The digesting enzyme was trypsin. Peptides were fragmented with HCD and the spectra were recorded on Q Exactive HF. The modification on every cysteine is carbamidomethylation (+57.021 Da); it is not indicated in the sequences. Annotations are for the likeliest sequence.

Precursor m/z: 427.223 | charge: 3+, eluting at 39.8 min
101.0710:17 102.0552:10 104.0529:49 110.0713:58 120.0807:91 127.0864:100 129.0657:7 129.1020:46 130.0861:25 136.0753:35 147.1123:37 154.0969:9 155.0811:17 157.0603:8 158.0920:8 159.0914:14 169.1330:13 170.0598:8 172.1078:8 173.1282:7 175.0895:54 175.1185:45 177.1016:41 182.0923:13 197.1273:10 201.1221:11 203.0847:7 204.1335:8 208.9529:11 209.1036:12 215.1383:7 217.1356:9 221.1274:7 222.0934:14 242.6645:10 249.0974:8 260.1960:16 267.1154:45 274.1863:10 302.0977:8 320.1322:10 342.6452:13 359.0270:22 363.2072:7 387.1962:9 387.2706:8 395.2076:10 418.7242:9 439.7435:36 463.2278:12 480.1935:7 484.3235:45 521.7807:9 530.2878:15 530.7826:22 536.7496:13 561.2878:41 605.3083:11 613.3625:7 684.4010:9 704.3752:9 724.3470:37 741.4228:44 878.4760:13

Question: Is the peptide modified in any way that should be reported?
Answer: No, there is none to report.

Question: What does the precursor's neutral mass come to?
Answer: Multiplying (m/z − 1.00728) by 3 gives a neutral mass of 1278.647 Da.

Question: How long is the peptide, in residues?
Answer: Residues: 12.

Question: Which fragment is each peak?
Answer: 175.12 is y1+ +R, 274.19 is y2+ +V, 387.27 is y3+ +L, 484.32 is y4+ +P, 242.66 is y4++, 613.36 is y5+ +E, 684.40 is y6+ +A, 741.42 is y7+ +G, 878.48 is y8+ +H, 439.74 is y8++, 203.08 is b2+ +AM, 158.09 is y1-NH3+, 530.29 is y10-H2O++, 530.78 is y10-NH3++, 175.09 is a2+, 101.07 is immonium Q, 102.06 is immonium E, 104.05 is immonium M, 110.07 is immonium H

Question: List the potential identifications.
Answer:
* AMQAHGAEPLVR, probability 0.99

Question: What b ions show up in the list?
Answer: b2.

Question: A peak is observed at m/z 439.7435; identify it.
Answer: m/z 439.7435 represents y8++, namely the last 8 residues (HGAEPLVR), charge 2+.

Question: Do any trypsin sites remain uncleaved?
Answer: The peptide contains none.